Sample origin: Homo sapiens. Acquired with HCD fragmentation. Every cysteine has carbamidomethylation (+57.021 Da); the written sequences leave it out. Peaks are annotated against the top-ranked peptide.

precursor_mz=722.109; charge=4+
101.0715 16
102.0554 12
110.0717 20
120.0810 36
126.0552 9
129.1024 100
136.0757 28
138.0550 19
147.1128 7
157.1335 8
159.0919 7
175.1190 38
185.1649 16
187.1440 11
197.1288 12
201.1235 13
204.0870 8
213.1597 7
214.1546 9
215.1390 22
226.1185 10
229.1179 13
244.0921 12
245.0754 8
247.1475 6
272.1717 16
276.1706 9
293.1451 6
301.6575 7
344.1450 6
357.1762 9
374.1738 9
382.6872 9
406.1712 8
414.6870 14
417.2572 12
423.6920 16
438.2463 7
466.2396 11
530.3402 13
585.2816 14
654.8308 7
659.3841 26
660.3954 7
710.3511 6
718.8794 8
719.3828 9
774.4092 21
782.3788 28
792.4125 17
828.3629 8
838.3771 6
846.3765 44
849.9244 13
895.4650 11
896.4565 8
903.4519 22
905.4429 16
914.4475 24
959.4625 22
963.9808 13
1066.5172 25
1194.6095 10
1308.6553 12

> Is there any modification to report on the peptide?
Yes, record oxidation on M5.

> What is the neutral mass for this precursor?
Applying (m/z − 1.00728) × 4 yields 2884.407 Da.

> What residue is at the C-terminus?
Residue: arginine (R).

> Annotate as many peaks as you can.
175.1190 y_1+ | 417.2572 y_3+ | 530.3402 y_4+ | 659.3841 y_5+ | 774.4092 y_6+ | 903.4519 y_7+ | 1066.5172 y_8+ | 1194.6095 y_9+ | 1308.6553 y_10+ | 654.8308 y_10++ | 718.8794 y_11++ | 792.4125 y_12++ | 849.9244 y_13++ | 914.4475 y_14++ | 963.9808 y_15++ | 846.3765 b_7+ | 423.6920 b_7++ | 959.4625 b_8+ | 905.4429 y_14-H2O++ | 438.2463 b_4-H2O+ | 585.2816 b_5-H2O+ | 293.1451 b_5-H2O++ | 357.1762 b_6-H2O++ | 782.3788 b_7-CH4SO+ | 828.3629 b_7-H2O+ | 414.6870 b_7-H2O++ | 895.4650 b_8-CH4SO+ | 102.0554 a_1+ | 215.1390 a_2+ | 185.1649 int LV-CO | 201.1235 int DL-CO | 213.1597 int LV | 229.1179 int DL | 244.0921 int QD | 245.0754 int ED | 276.1706 int FK | 344.1450 int VED | 101.0715 immonium Q | 120.0810 immonium F | 136.0757 immonium Y | 719.3828 y_11++ iso1

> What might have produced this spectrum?
ELRGM[Oxidation]QDLVEDFKNKYEDEINKR [very strong, 99%]

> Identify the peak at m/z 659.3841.
m/z 659.3841 is due to y_5+, that is, the last 5 residues (EINKR), charge 1+.

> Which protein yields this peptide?
Keratin, type II cytoskeletal 6A (KRT6A, P02538), residues 238 to 260.

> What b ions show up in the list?
b7 and b8.

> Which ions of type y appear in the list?
y1, y3, y4, y5, y6, y7, y8, y9, y10, y11, y12, y13, y14 and y15.